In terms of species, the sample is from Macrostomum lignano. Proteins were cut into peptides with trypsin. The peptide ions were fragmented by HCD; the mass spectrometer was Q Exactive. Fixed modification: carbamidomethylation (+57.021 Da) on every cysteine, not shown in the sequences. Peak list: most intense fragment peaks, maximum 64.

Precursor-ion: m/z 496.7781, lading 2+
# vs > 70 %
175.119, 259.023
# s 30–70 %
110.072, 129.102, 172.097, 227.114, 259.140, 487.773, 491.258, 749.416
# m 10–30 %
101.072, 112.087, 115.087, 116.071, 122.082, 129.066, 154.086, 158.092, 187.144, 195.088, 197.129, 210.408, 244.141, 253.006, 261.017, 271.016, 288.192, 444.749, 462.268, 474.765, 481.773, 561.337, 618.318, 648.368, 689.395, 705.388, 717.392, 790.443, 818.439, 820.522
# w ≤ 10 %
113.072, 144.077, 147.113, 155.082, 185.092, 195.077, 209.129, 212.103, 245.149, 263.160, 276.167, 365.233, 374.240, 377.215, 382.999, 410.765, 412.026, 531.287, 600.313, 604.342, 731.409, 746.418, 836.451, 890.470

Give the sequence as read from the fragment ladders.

At charge 2+, a precursor m/z of 496.7781 gives a neutral mass of 991.542 Da.

y-ion series, C-terminus onward, starting at 19.018 (water plus a proton):
y1 175.119: +156.101 = R
y2 276.167: +101.048 = T
y4 462.268: +186.101 = a gap consistent with S + V
y5 561.337: +99.069 = V
y6 648.368: +87.031 = S
y7 749.416: +101.048 = T
From the last y ion to the intact peptide (MH+): 243.13 = a gap consistent with D + K, or R + S

The b series goes from the N-terminus, and its starting value is a proton (1.007):
b2 244.141: +243.134 = a gap consistent with D + K, or R + S
b(n) 531.287: +287.146 = a gap consistent with M + R, or T + W
b(n) 618.318: +87.031 = S
b(n) 717.392: +99.074 = V
b(n) 818.439: +101.047 = T
Going from the last b ion to the whole peptide (MH+ minus water): 156.10 = R

Sequence with mass gaps: [243.134]TSVSVTR.

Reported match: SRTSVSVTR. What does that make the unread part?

- SR: calculated 243.133, observed 243.134
Calculated mass 991.541 Da; observed 991.542 Da.

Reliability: very strong
Marked peaks:
112.087	imm. R-NH3
158.092	y1-NH3
175.119	y1
227.114	b2-NH3
244.141	b2
259.140	y2-NH3
276.167	y2
444.749	y8-NH3^2
462.268	y4
487.773	precursor-H2O^2
531.287	b5
561.337	y5
600.313	b6-H2O
618.318	b6
648.368	y6
689.395	a7
717.392	b7
731.409	y7-H2O
749.416	y7
790.443	a8
818.439	b8